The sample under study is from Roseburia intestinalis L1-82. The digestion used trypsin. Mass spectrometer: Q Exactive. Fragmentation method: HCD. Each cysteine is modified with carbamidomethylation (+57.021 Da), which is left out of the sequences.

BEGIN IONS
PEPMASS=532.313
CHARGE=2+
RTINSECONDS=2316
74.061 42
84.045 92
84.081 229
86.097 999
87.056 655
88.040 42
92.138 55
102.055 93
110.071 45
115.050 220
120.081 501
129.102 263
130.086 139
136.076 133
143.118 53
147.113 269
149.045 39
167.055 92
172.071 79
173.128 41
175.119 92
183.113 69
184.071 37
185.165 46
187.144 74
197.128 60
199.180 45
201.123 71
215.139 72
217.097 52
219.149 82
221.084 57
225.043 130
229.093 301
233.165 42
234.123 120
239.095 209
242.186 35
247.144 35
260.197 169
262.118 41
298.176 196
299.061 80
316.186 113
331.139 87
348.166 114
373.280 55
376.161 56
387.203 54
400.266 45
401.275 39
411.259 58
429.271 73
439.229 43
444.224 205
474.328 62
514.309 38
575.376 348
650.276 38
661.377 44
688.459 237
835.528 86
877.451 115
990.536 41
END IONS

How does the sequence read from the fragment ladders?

The 2+ precursor at m/z 532.313 corresponds to a neutral mass of 1062.611 Da.

y series read C-terminus first; origin at water plus a proton (19.018):
y1 147.113: +128.095 = K
y2 260.197: +113.084 = L/I
y3 373.280: +113.083 = L/I
y4 474.328: +101.048 = T
y5 575.376: +101.048 = T
y6 688.459: +113.083 = L/I
y7 835.528: +147.069 = F
From the last y ion to the whole peptide (MH+): 228.09 = a gap that could be M + P, or N + N

b ladder from the N-terminus, baseline proton = 1.007:
b(n) 115.050: +114.043 = a gap consistent with N, or G + G
b(n) 229.093: +114.043 = N
b(n) 376.161: +147.068 = F

That gives (114.043 Da)NFLTTLLK; these steps do not settle the rest. I and L are not distinguished.

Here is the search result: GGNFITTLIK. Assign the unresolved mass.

114.043: GG, 114.043 by calculation
The whole peptide comes to 1062.607 Da, against 1062.611 measured.

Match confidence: 99%
Ions assigned: 147.113 y1+; 260.197 y2+; 373.280 y3+; 474.328 y4+; 575.376 y5+; 688.459 y6+; 835.528 y7+; 115.050 b2+; 229.093 b3+; 376.161 b4+; 129.102 y1-H2O+; 130.086 y1-NH3+; 242.186 y2-H2O+; 87.056 a2+; 348.166 a4+; 172.071 internal GN; 187.144 internal IT-CO; 197.128 internal IT-H2O; 215.139 internal IT; 234.123 internal NF-CO; 262.118 internal NF; 298.176 internal ITT-H2O; 316.186 internal ITT; 429.271 internal ITTL; 74.061 imm. T; 84.081 imm. K-NH3; 86.097 imm. L/I; 120.081 imm. F
Likely co-fragmented peptide: YKDQDIEFVISEFNPKR, 4+, precursor 532.77. Ions: 175.119 y1+; 400.266 y3+; 514.309 y4+; 650.276 b5+; 661.377 y5+; 877.451 y7+; 990.536 y8+